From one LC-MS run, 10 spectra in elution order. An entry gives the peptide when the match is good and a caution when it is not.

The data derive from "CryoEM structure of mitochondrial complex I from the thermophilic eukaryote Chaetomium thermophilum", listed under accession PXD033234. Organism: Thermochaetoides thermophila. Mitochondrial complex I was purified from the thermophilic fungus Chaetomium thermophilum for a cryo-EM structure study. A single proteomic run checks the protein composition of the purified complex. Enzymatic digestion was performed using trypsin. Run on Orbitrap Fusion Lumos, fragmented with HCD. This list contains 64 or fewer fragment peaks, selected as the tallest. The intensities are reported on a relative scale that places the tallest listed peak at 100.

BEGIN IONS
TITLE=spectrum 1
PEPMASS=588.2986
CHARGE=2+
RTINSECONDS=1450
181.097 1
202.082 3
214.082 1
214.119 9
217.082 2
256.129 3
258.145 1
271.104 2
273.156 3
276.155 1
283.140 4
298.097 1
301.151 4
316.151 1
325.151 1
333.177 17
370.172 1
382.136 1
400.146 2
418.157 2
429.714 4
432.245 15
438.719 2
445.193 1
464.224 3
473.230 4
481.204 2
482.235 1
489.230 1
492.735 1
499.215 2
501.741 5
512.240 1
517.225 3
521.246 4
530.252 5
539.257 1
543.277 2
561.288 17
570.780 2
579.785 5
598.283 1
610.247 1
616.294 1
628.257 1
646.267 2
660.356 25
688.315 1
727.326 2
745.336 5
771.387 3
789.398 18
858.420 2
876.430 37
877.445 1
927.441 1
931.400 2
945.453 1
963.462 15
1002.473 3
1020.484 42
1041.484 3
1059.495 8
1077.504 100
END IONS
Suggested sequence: no peptide assigned
Some peaks fit a peptide that may have been co-isolated: VGGSSEVEVGEK/2 at m/z 588.79, with b3 214.119, y2 276.155, b4 301.151, y3 333.177, y4 432.245, b6 517.225, y5 561.288, b7 616.294, y6 660.356, b8 745.336, y7 789.398, y8 876.430, y9 963.462, y10 1020.484, y11 1077.504

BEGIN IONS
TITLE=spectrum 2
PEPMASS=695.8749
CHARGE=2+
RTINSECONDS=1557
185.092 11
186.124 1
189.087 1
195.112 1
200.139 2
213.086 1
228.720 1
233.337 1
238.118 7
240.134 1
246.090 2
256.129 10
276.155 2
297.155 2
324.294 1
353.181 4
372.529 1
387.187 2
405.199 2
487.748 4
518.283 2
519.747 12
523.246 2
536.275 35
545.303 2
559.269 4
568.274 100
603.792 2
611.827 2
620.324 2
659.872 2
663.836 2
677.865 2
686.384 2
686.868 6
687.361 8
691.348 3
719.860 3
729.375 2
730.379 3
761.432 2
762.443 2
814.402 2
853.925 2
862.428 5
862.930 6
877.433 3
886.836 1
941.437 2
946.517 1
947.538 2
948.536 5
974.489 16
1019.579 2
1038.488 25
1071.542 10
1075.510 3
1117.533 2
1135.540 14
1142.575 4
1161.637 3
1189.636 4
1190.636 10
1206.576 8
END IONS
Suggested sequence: QTSKESIVLEEK (0.70) / another sequence or form (0.30)
Peaks accounted for:
mz,ion
213.086,b2-NH3
276.155,y2
387.187,y3-H2O
405.199,y3
518.283,y4
686.868,prec-H2O^2
687.361,prec-NH3^2
946.517,y8
1161.637,y10
Further peaks fit a co-eluting peptide: SPAPPGTM(+15.99)LSSSSR/2 at m/z 695.84, with b2 185.092, b3 256.129, b4 353.181, y5 523.246, y9 941.437, y10 1038.488, y11 1135.540, y12 1206.576

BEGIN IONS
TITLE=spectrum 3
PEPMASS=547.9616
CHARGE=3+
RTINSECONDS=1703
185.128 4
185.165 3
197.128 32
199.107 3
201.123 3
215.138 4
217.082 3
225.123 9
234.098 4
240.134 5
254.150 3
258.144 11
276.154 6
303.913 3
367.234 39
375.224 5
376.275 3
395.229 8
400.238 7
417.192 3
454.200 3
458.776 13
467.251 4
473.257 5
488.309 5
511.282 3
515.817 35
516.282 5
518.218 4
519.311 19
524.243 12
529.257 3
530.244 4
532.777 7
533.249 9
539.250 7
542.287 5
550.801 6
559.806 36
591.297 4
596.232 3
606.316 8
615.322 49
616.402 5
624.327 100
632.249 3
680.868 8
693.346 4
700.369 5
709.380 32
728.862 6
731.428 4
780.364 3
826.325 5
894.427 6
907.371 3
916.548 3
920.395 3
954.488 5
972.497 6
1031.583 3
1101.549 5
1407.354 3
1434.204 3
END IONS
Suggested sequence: not identified

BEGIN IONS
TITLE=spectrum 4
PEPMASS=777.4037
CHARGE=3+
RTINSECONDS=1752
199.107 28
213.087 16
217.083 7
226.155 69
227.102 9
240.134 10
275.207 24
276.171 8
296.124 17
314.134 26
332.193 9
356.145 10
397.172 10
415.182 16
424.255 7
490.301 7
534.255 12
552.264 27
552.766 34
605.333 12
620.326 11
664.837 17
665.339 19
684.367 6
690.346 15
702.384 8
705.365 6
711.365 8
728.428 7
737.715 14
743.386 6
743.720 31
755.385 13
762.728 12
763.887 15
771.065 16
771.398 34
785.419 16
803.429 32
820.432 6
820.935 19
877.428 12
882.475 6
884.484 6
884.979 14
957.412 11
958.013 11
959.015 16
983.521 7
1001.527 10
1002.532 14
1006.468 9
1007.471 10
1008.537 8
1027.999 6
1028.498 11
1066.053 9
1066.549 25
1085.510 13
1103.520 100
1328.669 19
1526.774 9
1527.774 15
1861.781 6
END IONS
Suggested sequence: no confident match

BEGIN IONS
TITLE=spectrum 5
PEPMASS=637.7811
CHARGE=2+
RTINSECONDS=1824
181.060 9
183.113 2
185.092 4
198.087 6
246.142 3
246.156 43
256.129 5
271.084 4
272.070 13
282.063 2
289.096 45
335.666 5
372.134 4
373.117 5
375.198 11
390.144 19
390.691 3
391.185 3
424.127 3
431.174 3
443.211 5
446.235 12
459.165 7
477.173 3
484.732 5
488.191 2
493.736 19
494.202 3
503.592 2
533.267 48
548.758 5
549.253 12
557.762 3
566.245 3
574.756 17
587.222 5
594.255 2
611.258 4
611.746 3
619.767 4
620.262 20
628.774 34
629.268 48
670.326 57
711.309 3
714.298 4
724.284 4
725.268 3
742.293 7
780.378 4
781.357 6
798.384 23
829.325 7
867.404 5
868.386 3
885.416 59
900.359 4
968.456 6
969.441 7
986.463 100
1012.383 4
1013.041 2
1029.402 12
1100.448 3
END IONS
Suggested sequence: not identified

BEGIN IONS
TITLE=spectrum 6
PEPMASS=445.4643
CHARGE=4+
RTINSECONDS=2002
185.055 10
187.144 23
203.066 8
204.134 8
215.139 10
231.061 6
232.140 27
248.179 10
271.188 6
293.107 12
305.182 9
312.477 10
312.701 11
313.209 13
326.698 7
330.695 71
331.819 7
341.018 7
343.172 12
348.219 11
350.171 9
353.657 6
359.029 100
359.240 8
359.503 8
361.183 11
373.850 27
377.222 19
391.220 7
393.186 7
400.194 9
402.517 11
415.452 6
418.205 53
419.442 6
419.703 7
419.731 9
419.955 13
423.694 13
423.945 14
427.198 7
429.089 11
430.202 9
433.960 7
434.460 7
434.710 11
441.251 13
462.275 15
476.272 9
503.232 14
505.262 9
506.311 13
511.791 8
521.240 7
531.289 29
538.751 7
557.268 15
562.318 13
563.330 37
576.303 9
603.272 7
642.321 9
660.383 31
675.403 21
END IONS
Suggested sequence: not identified

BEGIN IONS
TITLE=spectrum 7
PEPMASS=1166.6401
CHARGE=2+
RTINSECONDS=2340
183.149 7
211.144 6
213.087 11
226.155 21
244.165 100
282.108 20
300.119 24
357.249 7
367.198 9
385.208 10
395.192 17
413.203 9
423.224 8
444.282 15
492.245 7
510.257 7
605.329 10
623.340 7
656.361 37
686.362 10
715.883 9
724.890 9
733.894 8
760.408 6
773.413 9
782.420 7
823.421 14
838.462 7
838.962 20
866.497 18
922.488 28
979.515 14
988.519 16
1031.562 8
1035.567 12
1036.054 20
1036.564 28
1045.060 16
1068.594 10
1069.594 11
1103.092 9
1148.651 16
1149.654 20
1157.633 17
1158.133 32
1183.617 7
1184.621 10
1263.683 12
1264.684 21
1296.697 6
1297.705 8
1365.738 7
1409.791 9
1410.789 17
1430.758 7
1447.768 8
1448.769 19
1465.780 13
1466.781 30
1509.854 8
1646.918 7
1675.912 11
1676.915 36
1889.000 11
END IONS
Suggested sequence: no peptide assigned

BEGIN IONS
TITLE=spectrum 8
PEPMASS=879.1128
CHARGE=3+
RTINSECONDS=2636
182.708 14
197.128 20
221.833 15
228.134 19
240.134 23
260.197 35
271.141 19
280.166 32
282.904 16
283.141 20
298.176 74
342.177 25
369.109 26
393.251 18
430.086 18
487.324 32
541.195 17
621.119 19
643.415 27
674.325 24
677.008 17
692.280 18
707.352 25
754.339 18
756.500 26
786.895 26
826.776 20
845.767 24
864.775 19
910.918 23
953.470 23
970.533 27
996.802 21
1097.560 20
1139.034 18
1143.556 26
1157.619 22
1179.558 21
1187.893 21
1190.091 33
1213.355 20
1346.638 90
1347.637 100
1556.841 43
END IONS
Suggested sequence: not identified

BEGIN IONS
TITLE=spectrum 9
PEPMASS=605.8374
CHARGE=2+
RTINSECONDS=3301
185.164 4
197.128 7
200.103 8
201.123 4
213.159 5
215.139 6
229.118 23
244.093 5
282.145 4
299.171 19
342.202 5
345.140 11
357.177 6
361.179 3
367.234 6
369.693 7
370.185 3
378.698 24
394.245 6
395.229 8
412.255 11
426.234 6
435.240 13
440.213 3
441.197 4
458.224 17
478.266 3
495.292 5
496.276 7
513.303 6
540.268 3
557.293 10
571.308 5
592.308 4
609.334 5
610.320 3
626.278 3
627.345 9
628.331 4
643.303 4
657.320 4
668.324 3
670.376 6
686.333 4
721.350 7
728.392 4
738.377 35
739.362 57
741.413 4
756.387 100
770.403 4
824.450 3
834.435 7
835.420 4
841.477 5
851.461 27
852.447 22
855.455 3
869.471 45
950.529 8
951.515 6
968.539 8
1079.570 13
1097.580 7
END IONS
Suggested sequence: no confident match

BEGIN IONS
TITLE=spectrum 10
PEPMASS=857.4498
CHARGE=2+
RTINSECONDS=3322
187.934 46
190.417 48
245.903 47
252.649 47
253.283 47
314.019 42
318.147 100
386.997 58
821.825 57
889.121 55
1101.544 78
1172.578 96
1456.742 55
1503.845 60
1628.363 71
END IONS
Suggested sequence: DLSLLAGWVLNNGEGR (0.60) / another sequence or form (0.40)
Peaks accounted for:
mz,ion
1101.544,y10
1172.578,y11